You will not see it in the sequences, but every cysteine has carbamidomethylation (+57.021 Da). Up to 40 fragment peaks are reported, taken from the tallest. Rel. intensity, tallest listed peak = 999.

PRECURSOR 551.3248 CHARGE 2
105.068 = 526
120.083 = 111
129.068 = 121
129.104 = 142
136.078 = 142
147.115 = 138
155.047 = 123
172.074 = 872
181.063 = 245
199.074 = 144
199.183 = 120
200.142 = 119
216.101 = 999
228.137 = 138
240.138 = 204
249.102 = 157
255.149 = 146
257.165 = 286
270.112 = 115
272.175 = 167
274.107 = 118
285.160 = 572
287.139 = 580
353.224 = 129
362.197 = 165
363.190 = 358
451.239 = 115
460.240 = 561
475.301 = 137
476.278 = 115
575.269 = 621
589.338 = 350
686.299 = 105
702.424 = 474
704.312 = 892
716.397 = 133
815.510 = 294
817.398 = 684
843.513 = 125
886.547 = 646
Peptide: SQALINLNTK [almost certain, 99%]
Modifications: none; Error: +14.6 ppm; Bond coverage: 5 of 9; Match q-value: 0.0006; Order not fixed by the main ion series: S1-Q2, N6-T9
Peak labels:
147.12 y1
589.34 y5
702.42 y6
815.51 y7
886.55 y8
216.10 b2
287.14 b3
129.10 y1-H2O
199.07 b2-NH3
270.11 b3-NH3

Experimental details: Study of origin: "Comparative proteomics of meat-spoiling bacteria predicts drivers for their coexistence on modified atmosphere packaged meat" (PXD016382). Sample details: material: bacterial cells; medium: meat simulation medium; time: exponential growth phase. For digestion, trypsin was used. Instrument: Q Exactive HF-X (fragmentation by HCD).